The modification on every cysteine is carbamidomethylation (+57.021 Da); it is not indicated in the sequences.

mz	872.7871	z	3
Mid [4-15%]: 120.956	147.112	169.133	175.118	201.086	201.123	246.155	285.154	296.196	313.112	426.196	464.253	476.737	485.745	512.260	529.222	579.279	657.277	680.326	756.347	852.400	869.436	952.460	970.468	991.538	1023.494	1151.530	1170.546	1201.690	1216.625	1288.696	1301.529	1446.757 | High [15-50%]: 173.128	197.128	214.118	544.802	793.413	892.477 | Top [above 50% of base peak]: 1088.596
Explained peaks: y1 (147.112), y4 (464.253), y5 (579.279), y6 (680.326), y7 (793.413), y8 (892.477), y9 (991.538), y10 (1088.596), y10²⁺ (544.802), y11 (1201.690), y12 (1288.696), b2 (214.118), b3 (285.154), b5 (529.222), b6 (657.277), b7 (756.347), b8 (869.436), b9 (970.468), b11 (1170.546), b8-NH3 (852.400), b9-H2O (952.460), b10-H2O (1023.494), int(PV-CO) (169.133), int(SL-CO) (173.128), int(PV) (197.128), int(AE) (201.086), int(SL) (201.123), int(PVV) (296.196)
Suggested sequence: VNAEDQVLTAEGTSLPVVITDSVMK, 0.99
Mods: none; Chemical formula: C112H190N28O41S; Precursor mass error: +1.2 ppm; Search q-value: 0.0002; Source protein: MBD domain-containing protein (AXG93_3102s1610, A0A176W8J5); Species: Marchantia polymorpha; Observed mass: 2615.339 Da; Residues the ladder does not order: V1-N2, E4-D5, A10-E11, G12-T13, S22-M24

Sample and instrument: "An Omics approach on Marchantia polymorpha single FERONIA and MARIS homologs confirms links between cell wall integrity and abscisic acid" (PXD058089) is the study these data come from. In terms of species, the sample is from Marchantia polymorpha. Digestion of the proteins employed trypsin. Tandem mass spectra were obtained on Q Exactive Plus by means of HCD fragmentation.